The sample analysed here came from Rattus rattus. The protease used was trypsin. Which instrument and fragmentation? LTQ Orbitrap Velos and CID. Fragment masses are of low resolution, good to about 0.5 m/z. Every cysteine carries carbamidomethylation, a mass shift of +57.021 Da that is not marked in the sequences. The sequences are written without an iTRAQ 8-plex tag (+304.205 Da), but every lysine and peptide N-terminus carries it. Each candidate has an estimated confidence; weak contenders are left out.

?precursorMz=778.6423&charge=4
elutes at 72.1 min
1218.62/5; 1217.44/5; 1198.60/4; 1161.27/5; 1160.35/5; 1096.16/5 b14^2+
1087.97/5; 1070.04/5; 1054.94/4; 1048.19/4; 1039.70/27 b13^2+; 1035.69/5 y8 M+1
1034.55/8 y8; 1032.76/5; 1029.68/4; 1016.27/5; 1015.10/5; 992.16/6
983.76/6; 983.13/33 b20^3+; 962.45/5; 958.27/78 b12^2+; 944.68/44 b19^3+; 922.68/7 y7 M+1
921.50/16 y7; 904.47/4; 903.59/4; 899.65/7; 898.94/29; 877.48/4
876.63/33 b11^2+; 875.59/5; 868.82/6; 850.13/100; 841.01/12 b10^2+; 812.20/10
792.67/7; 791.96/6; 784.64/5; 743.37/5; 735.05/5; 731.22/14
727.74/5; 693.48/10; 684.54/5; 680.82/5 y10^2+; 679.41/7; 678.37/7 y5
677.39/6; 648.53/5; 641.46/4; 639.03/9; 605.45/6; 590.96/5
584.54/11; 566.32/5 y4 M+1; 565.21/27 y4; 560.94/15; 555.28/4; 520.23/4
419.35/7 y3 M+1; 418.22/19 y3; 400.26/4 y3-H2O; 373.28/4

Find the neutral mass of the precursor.
Using (m/z − 1.00728) × 4, the mass is 3110.540 Da.

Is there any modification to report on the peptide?
Negative.

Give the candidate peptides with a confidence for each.
EAGSQKDENLAYYIENLFHDF, almost certain

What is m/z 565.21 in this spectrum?
Peak at m/z 565.21, assigned y4: the last 4 residues (FHDF), charge 1+.